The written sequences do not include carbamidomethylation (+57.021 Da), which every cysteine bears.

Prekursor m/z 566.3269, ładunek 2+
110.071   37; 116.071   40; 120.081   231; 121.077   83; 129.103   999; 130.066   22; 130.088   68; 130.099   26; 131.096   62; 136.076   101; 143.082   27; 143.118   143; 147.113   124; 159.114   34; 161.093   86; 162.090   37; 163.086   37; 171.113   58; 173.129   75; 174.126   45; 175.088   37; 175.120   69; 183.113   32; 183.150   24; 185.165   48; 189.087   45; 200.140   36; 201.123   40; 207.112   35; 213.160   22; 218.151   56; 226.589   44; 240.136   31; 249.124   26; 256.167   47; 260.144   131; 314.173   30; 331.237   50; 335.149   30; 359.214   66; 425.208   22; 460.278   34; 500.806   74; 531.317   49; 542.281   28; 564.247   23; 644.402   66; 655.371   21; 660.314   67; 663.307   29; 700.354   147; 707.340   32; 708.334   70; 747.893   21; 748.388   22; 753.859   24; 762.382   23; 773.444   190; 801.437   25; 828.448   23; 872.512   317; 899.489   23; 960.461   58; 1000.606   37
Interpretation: MKVEIAELAK
Reliability: confident, 99%
Mods: none
Intensity explained: 51%
Order not shown by the fragments: none
Identified fragments:
129.103,y1-H2O
130.088,y1-NH3
147.113,y1
200.140,y2-H2O
201.123,y2-NH3
218.151,y2
260.144,b2
314.173,EIA internal
331.237,y3
359.214,b3
460.278,y4
500.806,y9++
531.317,y5
644.402,y6
773.444,y7
872.512,y8
1000.606,y9

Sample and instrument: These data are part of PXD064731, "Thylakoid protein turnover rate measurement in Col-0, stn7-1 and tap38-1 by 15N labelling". Biological source: Arabidopsis thaliana. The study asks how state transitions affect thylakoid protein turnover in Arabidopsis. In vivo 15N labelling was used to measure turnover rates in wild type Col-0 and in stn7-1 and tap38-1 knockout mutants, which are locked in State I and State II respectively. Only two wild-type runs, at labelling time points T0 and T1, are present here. Sample details: strain: Col-0; genotype: wild type; treatment: 15N metabolic labelling. Enzyme used for proteolysis: trypsin. MS instrument: Orbitrap Exploris 240 | fragmentation: HCD.